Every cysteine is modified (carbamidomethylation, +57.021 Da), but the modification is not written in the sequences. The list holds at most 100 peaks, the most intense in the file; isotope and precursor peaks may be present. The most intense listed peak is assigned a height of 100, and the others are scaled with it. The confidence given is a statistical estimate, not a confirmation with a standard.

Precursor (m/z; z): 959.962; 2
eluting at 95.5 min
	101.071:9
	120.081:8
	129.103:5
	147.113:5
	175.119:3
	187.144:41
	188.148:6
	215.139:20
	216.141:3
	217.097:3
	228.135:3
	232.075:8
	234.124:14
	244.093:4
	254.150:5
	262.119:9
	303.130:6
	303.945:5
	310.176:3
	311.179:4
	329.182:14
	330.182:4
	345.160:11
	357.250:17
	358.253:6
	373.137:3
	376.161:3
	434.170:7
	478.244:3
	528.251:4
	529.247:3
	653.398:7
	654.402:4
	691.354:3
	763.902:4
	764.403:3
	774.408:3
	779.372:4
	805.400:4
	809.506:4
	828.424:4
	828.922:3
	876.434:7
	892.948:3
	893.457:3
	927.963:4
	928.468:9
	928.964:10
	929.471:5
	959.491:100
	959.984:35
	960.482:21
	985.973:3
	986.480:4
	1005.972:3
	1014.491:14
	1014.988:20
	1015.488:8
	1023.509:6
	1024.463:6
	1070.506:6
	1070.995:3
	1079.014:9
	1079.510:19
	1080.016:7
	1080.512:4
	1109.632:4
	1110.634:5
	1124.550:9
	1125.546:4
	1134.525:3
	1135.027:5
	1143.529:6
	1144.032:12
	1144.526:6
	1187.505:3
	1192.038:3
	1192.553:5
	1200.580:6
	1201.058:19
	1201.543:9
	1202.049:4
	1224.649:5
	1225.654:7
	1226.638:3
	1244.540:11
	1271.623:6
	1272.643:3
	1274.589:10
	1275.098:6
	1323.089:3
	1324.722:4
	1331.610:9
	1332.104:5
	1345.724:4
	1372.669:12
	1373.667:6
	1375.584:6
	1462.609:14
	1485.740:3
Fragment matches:
y1 175.12
y4 478.24
y7 691.35
y8 805.40
y9 876.43
y10 1023.51
y11 1124.55
y12 1271.62
y13 1372.67
y14 1485.74
b3 303.13
b4 434.17
b5-H2O 529.25
imm Q 101.07
imm F 120.08
y11 iso1 1125.55
y13 iso1 1373.67
Match: SSQMITFTFANGGVATMR (probable, 90%)
Mods: none | Theoretical neutral mass: 1917.9077 Da | Share of listed intensity explained: 12% | Backbone bonds with an ion: 11 of 17 | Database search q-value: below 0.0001 | From protein: Phosphopentomutase (Pgm2, Q7TSV4) | Position in protein: 549-566 | Organism: Mus musculus | Residues whose order the peaks leave open: S1-Q3, G12-V14, A15-M17
Another precursor seems to contribute: TLNFNEEGDAEEAMVDNWRPAQPLK, 3+, precursor 958.78. Ions: y1 147.11, b2 215.14, b3 329.18, y3 357.25, y6 653.40, y10 1224.65

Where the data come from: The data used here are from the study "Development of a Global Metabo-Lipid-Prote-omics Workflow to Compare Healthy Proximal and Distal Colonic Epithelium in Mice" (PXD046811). The sample analysed here came from Mus musculus. Sample conditions: genotype: wild type; health: healthy. Digestion of the proteins employed trypsin. The fragmentation method was HCD, and the measurements were made on Q Exactive HF-X.